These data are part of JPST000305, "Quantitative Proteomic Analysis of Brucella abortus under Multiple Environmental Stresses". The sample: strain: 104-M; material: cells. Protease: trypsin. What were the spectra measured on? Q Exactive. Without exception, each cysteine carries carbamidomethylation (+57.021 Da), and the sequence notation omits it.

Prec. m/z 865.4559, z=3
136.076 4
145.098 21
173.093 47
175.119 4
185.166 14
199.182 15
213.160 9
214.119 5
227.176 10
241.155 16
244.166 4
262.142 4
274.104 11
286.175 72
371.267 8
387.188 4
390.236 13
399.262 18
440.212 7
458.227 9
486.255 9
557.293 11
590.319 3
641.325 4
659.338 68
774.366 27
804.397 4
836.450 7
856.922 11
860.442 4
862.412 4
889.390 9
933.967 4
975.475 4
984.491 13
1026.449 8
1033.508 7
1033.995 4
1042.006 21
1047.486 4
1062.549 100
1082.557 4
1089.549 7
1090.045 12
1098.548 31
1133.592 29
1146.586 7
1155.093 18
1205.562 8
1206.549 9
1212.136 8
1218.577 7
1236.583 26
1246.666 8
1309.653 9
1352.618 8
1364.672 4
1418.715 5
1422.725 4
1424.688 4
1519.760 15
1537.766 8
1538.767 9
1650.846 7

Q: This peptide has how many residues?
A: Peptide length = 23 residues.

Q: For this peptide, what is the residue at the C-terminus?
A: Lysine, written K.

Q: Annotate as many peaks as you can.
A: 286.175 (b3), 659.338 (y6), 173.093 (b2), 1098.548 (y19++), 774.366 (y7), 1236.583 (y11), 1042.006 (y18++), 145.098 (a2), 1155.093 (y20++), 399.262 (b4), 199.182 (int II-CO), 390.236 (y3), 984.491 (y17++), 1090.045 (y19-NH3++), 227.176 (int II), 889.390 (y8), 1026.449 (y9), 371.267 (a4), 1089.549 (y19-H2O++), 1146.586 (y20-NH3++), 1033.508 (y18-NH3++), 1218.577 (y11-H2O), 641.325 (y6-H2O), 860.442 (y15++), 933.967 (y16++), 1364.672 (y12), 262.142 (y2), 975.475 (y17-H2O++)

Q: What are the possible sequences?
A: TAIILDTFLNQKPIHDN[Deamidated]GPDKDK - almost certain

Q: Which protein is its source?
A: ATP synthase subunit alpha (atpA, Q57B86), residues 176 to 198.

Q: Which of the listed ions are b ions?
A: b2, b3 and b4.